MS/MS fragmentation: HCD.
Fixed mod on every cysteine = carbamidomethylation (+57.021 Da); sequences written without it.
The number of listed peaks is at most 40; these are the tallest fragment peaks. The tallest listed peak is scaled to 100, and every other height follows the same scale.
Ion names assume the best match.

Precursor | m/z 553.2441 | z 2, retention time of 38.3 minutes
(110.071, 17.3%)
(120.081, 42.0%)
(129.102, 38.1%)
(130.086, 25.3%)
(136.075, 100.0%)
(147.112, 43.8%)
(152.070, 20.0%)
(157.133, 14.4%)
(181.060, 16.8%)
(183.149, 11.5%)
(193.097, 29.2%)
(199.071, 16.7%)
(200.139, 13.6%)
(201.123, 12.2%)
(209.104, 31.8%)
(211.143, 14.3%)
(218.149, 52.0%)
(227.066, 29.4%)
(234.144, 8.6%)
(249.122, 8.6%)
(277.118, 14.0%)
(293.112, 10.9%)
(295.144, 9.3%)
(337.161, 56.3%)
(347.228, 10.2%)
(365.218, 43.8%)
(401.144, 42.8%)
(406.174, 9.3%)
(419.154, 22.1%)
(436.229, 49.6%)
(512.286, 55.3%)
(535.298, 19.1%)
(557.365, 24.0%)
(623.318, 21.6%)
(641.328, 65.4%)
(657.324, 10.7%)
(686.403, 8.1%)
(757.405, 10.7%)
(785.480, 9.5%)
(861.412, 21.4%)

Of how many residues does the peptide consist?
9 residues in total.

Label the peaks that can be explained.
[(120.081, "imm F"), (129.102, "y1-18"), (130.086, "y1-17"), (136.075, "imm Y"), (147.112, "y1"), (200.139, "y2-18"), (201.123, "y2-17"), (218.149, "y2"), (227.066, "b2-18"), (249.122, "internal EF-28"), (277.118, "internal EF"), (293.112, "internal YE"), (295.144, "internal FF"), (365.218, "y3"), (512.286, "y4"), (623.318, "y5-18"), (641.328, "y5"), (861.412, "y7")]

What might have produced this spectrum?
EDGYEFFAK - high, 99%